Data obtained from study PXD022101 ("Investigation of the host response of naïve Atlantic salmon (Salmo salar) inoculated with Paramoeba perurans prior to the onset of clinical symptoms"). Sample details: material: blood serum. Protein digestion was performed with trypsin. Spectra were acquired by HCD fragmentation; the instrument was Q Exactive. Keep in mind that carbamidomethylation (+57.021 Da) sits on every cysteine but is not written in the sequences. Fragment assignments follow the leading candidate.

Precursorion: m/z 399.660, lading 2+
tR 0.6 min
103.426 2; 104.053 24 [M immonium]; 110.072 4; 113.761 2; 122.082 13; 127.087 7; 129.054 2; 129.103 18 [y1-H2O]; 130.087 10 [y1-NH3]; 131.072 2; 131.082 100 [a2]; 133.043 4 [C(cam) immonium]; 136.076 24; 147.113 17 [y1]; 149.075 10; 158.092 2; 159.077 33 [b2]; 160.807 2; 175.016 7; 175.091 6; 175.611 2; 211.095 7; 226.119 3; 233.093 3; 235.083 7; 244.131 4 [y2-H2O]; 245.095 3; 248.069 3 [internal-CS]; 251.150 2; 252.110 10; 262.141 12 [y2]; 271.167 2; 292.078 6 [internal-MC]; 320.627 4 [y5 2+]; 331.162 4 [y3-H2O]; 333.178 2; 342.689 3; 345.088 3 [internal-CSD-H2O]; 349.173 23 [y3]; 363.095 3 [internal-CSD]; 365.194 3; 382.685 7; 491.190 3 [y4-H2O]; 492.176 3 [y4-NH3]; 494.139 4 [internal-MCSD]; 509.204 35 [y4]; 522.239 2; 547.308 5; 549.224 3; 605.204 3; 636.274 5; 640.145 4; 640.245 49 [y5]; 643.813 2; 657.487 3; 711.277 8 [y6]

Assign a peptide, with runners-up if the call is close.
1) SAMCSDK, 99%

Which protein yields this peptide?
Protein LEG1 homolog (LOC106607754, A0A1S3S853), residues 318 to 324 (not unique: other genes encoding it, 1).